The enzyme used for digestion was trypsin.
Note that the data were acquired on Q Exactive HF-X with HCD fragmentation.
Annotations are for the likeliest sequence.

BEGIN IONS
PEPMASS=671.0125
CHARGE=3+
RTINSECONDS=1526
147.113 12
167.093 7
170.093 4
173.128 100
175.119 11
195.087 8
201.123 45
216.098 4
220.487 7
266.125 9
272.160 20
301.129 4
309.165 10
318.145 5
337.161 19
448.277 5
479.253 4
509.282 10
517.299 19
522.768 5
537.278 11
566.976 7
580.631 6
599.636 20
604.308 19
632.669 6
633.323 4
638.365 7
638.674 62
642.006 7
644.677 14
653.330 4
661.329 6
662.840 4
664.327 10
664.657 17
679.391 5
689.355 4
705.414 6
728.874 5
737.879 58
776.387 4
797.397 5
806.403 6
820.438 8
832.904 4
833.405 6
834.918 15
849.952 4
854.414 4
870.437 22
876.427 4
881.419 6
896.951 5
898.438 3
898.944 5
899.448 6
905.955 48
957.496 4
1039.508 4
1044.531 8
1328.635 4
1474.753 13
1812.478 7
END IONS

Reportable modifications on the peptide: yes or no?
No modification to report.

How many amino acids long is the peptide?
Residue count: 19.

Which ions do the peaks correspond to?
| m/z | ion |
|---|---|
| 147.113 | y1 +K |
| 448.277 | y4 +TSI |
| 705.414 | y6 +KE |
| 820.438 | y7 +D |
| 957.496 | y8 +H |
| 479.253 | y8(2+) |
| 1044.531 | y9 +S |
| 522.768 | y9(2+) |
| 689.355 | y12(2+) +GYI |
| 1474.753 | y13 +P |
| 737.879 | y13(2+) |
| 806.403 | y14(2+) +H |
| 834.918 | y15(2+) +G |
| 870.437 | y16(2+) +A |
| 580.631 | y16(3+) |
| 905.955 | y17(2+) +A |
| 604.308 | y17(3+) |
| 201.123 | b2 +SL |
| 272.160 | b3 +A |
| 537.278 | b6 +AGH |
| 854.414 | b9 +PGY |
| 832.904 | b16(2+) |
| 876.427 | b17(2+) +S |
| 728.874 | y13-H2O(2+) |
| 797.397 | y14-H2O(2+) |
| 896.951 | y17-H2O(2+) |
| 173.128 | a2 |
| 509.282 | a6 |
| 167.093 | int. GH-CO |
| 195.087 | int. GH |
| 266.125 | int. AGH |
| 318.145 | int. PGY |
| 337.161 | int. AAGH |
| 833.405 | b16(2+) 13C |

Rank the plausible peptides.
SLAAGHPGYISHDKETSIK
Certainty: 0.99